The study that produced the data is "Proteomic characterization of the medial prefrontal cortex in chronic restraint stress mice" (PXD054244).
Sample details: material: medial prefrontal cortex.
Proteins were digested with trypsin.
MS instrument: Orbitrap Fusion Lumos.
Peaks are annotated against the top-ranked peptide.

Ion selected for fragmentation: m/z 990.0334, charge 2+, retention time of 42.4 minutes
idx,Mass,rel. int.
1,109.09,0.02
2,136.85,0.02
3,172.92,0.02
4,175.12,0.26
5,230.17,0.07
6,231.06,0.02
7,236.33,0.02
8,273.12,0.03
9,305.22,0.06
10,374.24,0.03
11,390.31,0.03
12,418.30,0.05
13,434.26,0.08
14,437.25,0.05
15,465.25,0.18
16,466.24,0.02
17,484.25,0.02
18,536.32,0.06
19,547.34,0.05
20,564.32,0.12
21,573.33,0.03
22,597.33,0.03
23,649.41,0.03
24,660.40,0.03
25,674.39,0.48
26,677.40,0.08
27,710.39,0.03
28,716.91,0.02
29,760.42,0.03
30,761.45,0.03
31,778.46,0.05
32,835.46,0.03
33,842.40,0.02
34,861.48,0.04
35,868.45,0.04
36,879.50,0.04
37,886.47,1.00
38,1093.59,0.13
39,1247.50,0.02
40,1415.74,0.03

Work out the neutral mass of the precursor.
The neutral mass is 1978.052 Da, from (m/z − 1.00728) × 2.

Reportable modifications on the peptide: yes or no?
Yes, the following: a TMTpro tag on the N-terminus and carbamidomethylation on C1.

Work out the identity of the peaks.
| m/z | ion |
|---|---|
| 175.12 | y1 |
| 573.33 | y5 |
| 674.39 | y6 |
| 886.47 | y8 |
| 1415.74 | y13 |
| 465.25 | b1 |
| 564.32 | b2 |
| 677.40 | b3 |
| 879.50 | b5 |
| 1093.59 | b7 |
| 273.12 | y2-NH3 |
| 868.45 | y8-H2O |
| 861.48 | b5-H2O |
| 437.25 | a1 |
| 536.32 | a2 |
| 649.41 | a3 |
| 484.25 | internal PDTGI |
| 597.33 | internal PDTGII |
| 305.22 | intact tag |

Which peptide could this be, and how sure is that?
[TMTpro]-C[Carbamidomethyl]VLTTVDPDTGIIDR
Assignment confidence: almost certain
Alternative assignments: none found

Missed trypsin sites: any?
It has none.

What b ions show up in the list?
b1, b2, b3, b5 and b7.

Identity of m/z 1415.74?
m/z 1415.74 is assigned as y13, that is, the last 13 residues (LTTVDPDTGIIDR), charge 1+.